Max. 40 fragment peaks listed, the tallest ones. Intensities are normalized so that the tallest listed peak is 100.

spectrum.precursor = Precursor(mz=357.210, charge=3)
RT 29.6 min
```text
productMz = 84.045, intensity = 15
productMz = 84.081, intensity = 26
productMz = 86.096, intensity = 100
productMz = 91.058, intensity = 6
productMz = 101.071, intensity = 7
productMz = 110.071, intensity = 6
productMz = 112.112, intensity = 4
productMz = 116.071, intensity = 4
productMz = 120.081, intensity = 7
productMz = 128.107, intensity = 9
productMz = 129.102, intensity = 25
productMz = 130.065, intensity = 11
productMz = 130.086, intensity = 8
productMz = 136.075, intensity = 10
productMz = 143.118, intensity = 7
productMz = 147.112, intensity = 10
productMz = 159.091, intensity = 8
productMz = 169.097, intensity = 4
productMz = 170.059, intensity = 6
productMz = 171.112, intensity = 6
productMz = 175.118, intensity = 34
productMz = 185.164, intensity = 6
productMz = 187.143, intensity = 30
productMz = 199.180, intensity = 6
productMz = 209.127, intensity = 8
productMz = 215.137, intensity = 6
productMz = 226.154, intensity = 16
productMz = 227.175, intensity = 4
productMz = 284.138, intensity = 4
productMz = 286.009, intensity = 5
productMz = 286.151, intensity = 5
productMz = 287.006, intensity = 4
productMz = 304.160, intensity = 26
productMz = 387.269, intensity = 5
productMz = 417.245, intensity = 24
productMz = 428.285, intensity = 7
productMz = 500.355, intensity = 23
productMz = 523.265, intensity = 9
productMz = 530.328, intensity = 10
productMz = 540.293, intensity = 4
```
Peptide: KPWQLLER, 99%
Modifications: none | Molecular formula: C50H80N14O12 | Explained intensity: 59% | Bonds covered: 5 of 7 | Source protein: Morphogenesis-related protein MSB1 (MSB1, P21339) | Protein positions: 335-342 | Species: Saccharomyces cerevisiae
What each peak is: 175.118 y1 +R | 304.160 y2 +E | 417.245 y3 +L | 209.127 y3^2+ | 530.328 y4 +L | 226.154 b2 +KP | 540.293 b4 +WQ | 286.151 y2-18 | 523.265 b4-17 | 199.180 int LL-28 | 227.175 int LL | 284.138 int PW | 84.045 imm. E-18 | 84.081 imm. K-17 | 86.096 imm. L/I | 101.071 imm. Q | 159.091 imm. W

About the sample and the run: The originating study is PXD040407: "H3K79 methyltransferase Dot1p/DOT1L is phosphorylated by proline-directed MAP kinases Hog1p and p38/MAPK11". The sample was obtained from Saccharomyces cerevisiae. The study maps sites on the H3K79 methyltransferase Dot1p that are phosphorylated by the MAP kinase Hog1p, using in vitro kinase assays with dead-kinase controls (Hog1p-K52R, Hog1p-D144A) to rule out co-purified kinases. This entry holds one run: Dot1p purified from a yeast hog1 slt2 double-knockout strain. Experimental condition: material: purified Dot1p protein (gel band). The peptides result from digestion with trypsin. Mass spectrometer used: Q Exactive HF.